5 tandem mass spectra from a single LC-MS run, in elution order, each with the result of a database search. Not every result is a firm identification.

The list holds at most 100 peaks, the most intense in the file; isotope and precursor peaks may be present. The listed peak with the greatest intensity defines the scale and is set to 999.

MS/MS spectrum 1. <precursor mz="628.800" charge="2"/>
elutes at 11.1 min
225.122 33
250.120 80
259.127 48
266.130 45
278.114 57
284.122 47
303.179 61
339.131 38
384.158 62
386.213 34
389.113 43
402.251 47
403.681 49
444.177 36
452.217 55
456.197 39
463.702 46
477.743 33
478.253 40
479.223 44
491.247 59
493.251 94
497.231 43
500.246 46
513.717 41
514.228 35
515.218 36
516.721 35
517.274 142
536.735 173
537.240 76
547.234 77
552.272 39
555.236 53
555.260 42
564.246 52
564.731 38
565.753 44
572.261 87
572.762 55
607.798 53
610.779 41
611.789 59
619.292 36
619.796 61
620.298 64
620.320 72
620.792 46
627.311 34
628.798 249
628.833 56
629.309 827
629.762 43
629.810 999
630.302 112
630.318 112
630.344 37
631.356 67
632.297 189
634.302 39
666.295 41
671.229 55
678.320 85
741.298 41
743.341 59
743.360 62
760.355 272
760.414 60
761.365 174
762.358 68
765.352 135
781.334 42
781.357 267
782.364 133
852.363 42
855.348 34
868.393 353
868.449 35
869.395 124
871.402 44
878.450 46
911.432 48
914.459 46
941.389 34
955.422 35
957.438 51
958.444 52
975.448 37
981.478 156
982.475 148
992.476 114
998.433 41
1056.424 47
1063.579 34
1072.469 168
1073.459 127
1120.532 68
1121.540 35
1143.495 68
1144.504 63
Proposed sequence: LADS[Dehydrated]QQDDVQR
P(correct): 0.55
Runners-up: LAD[Dehydrated]SQQDDVQR, probability 0.30
What each peak is for the leading candidate: y2 = 303.18 | y3 = 402.25 | y4 = 517.27 | y5 = 632.30 | y6 = 760.36 | y8 = 957.44 | y8 2+ = 479.22 | y9 = 1072.47 | y9 2+ = 536.74 | y10 = 1143.50 | y10 2+ = 572.26 | b5 = 497.23 | b8 = 855.35 | y4-NH3 = 500.25 | y6-NH3 = 743.34 | y7-NH3 = 871.40 | prec-H2O 2+ = 619.80 | prec 2+ = 628.80 | y9 2+ isotope = 537.24 | y10 2+ isotope = 572.76 | prec-H2O 2+ isotope = 620.30 | y8 isotope = 958.44 | y10 isotope = 1144.50

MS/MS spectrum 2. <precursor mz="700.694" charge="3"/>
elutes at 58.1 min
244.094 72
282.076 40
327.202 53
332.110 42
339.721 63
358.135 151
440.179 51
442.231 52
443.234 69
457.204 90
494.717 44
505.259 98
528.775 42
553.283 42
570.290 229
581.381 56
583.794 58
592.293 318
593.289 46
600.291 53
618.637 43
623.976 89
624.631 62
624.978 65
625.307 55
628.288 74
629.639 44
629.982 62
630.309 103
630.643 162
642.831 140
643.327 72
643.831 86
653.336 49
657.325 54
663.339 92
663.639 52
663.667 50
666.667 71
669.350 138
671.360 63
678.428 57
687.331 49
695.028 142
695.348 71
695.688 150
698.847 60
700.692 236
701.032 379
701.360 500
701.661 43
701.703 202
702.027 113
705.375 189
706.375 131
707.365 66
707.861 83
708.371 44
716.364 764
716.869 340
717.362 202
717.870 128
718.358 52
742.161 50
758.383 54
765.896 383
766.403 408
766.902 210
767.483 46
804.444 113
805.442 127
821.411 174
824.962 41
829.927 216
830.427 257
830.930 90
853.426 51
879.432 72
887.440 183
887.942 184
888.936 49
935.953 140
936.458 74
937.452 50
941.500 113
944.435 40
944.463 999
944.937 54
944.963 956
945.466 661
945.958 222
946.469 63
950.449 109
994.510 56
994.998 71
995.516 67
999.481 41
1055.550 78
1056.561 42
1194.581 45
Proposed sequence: no reliable match

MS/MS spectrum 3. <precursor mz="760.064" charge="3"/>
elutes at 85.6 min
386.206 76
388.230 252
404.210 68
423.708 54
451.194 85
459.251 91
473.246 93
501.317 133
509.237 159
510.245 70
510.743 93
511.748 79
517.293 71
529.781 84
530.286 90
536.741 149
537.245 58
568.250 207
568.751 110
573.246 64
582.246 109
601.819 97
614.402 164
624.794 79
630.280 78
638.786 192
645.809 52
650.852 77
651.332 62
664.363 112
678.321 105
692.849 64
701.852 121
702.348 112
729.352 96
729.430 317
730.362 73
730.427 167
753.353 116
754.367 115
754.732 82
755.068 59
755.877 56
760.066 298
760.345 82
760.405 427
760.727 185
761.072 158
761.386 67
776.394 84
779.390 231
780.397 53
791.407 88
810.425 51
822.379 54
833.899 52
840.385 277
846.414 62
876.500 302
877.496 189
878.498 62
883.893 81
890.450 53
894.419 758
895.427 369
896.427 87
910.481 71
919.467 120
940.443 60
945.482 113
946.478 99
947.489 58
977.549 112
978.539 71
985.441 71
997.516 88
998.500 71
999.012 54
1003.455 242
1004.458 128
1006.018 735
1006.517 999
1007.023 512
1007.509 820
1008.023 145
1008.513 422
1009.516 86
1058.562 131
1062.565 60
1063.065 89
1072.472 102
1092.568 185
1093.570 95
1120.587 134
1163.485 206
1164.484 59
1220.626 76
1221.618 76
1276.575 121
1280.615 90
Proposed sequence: GPIPAEH[Oxidation]QVIQDTFDLLVNR
P(correct): 0.60
Runners-up: GPIP[Oxidation]AEHQVIQDTFDLLVNR, probability 0.10; none of these, probability 0.30
What each peak is for the leading candidate: y3 = 388.23 | y4 = 501.32 | y5 = 614.40 | y6 = 729.43 | y7 = 876.50 | y8 = 977.55 | y9 = 1092.57 | y10 = 1220.63 | y17 2+ = 1006.02 | y18 2+ = 1062.57 | b8 = 846.41 | b8 2+ = 423.71 | b9 = 945.48 | b9 2+ = 473.25 | b10 = 1058.56 | b10 2+ = 529.78 | b12 2+ = 651.33 | b13 2+ = 701.85 | y10-H2O 2+ = 601.82 | y17-NH3 2+ = 997.52 | b13-H2O 2+ = 692.85 | prec 3+ = 760.07 | int. PAEH[Oxidation] = 451.19 | int. PAEH[Oxidation]QV = 678.32 | b10 2+ isotope = 530.29 | b13 2+ isotope = 702.35 | y6 isotope = 730.43 | prec 3+ isotope = 760.41 | y7 isotope = 877.50 | y7 2nd isotope = 878.50 | b9 isotope = 946.48 | b9 2nd isotope = 947.49 | y17 2+ isotope = 1006.52 | y17 2+ 2nd isotope = 1007.02 | y18 2+ isotope = 1063.07 | y9 isotope = 1093.57

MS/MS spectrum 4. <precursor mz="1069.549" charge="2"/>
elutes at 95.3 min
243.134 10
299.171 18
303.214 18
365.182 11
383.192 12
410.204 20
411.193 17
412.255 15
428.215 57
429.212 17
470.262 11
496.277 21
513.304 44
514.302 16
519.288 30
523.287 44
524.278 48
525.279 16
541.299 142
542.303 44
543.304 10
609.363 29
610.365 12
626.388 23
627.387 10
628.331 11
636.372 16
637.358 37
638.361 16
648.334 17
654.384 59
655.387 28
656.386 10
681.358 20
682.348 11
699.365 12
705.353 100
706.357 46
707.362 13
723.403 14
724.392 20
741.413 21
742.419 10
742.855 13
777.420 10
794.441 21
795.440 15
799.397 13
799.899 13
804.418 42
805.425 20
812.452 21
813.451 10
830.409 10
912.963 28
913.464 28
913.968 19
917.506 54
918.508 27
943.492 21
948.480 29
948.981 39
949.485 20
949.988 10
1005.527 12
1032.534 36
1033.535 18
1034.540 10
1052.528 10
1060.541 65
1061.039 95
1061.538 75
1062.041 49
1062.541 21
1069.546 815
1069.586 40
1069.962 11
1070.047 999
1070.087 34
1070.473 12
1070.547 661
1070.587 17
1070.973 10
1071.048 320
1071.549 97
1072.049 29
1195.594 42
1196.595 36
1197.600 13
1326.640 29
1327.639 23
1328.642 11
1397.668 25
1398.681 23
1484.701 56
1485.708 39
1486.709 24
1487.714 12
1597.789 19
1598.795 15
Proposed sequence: none found

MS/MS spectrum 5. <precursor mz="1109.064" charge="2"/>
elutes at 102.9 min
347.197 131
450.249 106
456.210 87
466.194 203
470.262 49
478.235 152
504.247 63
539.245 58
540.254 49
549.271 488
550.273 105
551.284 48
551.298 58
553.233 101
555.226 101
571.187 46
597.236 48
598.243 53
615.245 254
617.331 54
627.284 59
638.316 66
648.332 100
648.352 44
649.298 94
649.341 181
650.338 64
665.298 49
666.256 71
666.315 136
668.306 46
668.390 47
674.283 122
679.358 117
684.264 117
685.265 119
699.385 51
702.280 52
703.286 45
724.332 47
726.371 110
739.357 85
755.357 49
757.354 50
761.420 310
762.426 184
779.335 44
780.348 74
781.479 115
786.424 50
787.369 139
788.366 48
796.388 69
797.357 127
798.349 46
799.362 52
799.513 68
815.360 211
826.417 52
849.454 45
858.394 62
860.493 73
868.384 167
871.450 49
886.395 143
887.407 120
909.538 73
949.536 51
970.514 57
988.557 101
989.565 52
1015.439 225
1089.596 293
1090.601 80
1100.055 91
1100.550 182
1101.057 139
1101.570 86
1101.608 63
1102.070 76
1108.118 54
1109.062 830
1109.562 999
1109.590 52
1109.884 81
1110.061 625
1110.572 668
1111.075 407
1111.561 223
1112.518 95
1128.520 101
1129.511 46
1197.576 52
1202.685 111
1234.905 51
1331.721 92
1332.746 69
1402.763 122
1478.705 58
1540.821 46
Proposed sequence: ESN[Ammonia-loss]GLMSLAELTQVLVAMAEK
P(correct): 0.70
Runners-up: none of these, probability 0.30
What each peak is: y3 = 347.20 | y4 = 478.24 | y5 = 549.27 | y6 = 648.33 | y7 = 761.42 | y8 = 860.49 | y9 = 988.56 | y10 = 1089.60 | y11 = 1202.69 | y12 = 1331.72 | y13 = 1402.76 | b6 = 615.25 | b7 = 702.28 | b8 = 815.36 | b9 = 886.40 | b10 = 1015.44 | b11 = 1128.52 | b5-H2O = 466.19 | b6-H2O = 597.24 | b7-H2O = 684.26 | b8-H2O = 797.36 | b9-H2O = 868.38 | a7 = 674.28 | a8 = 787.37 | prec-H2O 2+ = 1100.06 | prec-NH3 2+ = 1100.55 | prec 2+ = 1109.06 | y5 isotope = 550.27 | b7 isotope = 703.29 | y7 isotope = 762.43 | a8 isotope = 788.37 | y9 isotope = 989.57 | y10 isotope = 1090.60 | prec-NH3 2+ isotope = 1101.06 | prec 2+ isotope = 1109.56 | prec 2+ 2nd isotope = 1110.06 | prec 2+ 3rd isotope = 1110.57

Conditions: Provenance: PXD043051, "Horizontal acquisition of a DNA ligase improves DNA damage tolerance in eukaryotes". Sample source (organism): Adineta vaga. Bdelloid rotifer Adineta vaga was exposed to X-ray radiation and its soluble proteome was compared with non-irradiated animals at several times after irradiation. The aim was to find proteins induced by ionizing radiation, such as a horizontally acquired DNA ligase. The sample: material: whole animal soluble protein extract. Protease: trypsin. The instrument was timsTOF Pro.